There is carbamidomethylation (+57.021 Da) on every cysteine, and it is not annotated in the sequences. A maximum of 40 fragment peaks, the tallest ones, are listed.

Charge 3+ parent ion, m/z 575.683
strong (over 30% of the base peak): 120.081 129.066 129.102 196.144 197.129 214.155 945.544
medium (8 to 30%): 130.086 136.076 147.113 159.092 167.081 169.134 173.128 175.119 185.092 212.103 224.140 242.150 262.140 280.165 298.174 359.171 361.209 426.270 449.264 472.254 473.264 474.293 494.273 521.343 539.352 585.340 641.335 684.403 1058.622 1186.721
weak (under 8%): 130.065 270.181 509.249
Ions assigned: y1 = 147.113; y2 = 262.140; y3 = 361.209; y4 = 474.293; y8 = 945.544; y9 = 1058.622; y10 = 1186.721; b2 = 242.150; y1-18 = 129.102; y1-17 = 130.086; b2-18 = 224.140; a2 = 214.155; IPS-18 internal = 280.165; IPS internal = 298.174; PNF internal = 359.171; PSIK internal = 426.270; LPNF internal = 472.254; PSIKL internal = 539.352; PNFIL internal = 585.340; immonium F = 120.081
Call: QIPSIKLPNFILVDK 0.99
Mods: none
Molecular formula: C82H137N19O21
Monoisotopic mass: 1724.0236 Da
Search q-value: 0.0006
From protein: VWFA domain-containing protein (DPMN_143807, A0A9D4JKC9)
Organism: Dreissena polymorpha
Neutral mass: 1724.027 Da

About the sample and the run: Organism: Dreissena polymorpha. Protein digestion was performed with trypsin. The experiment used Q Exactive HF as its mass spectrometer.